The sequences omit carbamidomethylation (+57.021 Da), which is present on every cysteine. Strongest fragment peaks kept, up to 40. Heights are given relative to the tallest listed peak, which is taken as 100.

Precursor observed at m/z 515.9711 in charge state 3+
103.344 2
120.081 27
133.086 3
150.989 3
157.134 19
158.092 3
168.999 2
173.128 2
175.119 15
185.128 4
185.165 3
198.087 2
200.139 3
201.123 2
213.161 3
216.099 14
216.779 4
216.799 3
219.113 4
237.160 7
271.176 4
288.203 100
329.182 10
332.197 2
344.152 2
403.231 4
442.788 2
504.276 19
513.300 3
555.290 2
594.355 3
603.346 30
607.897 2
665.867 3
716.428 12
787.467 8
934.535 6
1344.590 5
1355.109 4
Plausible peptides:
#1 ALTNLVFALVTDLR (prob. 0.99)
PTMs: none
Molecular formula: C71H120N18O20
Precursor mass error: -0.7 ppm
Matched intensity: 86%
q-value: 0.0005
Protein: Phosphoribosylformylglycinamidine synthase (Pfas, Q5SUR0)
Species: Mus musculus
Specificity: one end was not made by the enzyme
Order taken from the database: A1-L2, T3-L5
Assigned peaks:
120.081: imm(F)
157.134: a2+
158.092: y1-NH3+
173.128: internal-VT-CO
175.119: y1+
185.128: b2+
185.165: internal-LV-CO
198.087: internal-TN-H2O
201.123: internal-VT
213.161: internal-LV
216.099: internal-TN
219.113: internal-FA
271.176: y2-NH3+
288.203: y2+
329.182: internal-LTN
332.197: internal-FAL
403.231: y3+
504.276: y4+
513.300: b5+
594.355: b6-H2O+
603.346: y5+
716.428: y6+
787.467: y7+
934.535: y8+

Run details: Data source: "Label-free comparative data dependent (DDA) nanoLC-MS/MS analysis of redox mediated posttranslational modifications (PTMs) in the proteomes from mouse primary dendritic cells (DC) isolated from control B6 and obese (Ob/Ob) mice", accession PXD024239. Species: Mus musculus. Proteins were digested with trypsin. The data come from Q Exactive HF.